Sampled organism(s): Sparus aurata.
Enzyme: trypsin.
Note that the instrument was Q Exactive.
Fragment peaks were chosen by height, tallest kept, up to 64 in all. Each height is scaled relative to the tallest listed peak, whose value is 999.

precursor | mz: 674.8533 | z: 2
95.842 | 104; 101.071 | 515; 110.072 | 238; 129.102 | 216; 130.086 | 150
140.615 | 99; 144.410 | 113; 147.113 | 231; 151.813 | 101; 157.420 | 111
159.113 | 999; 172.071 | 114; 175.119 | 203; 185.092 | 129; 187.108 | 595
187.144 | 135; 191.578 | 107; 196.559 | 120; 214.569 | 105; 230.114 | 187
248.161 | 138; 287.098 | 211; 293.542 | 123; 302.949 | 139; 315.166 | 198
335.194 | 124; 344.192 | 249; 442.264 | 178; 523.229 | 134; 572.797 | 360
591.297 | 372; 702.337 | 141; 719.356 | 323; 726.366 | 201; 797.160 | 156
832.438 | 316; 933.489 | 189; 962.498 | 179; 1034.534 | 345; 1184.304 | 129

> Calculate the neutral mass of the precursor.
That works out to 1347.692 Da: (m/z − 1.00728) × 2.

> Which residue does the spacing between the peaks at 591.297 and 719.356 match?
Gap 128.059: glutamine (Q), residue mass 128.059.

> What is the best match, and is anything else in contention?
SVQTTIQTDEVK 99%

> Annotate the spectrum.
y1 147.113 | y5 591.297 | y6 719.356 | y7 832.438 | y8 933.489 | y9 1034.534 | b2 187.108 | b3 315.166 | y1-H2O 129.102 | y1-NH3 130.086 | y10-H2O 2+ 572.797 | a2 159.113 | QT internal 230.114 | immonium Q 101.071
Probable second peptide in the scan: GNDVHVYDISTK [z=2] - b2 172.071 | y2 248.161 | b3 287.098 | y3 335.194 | b5 523.229 | y6 726.366 | y8 962.498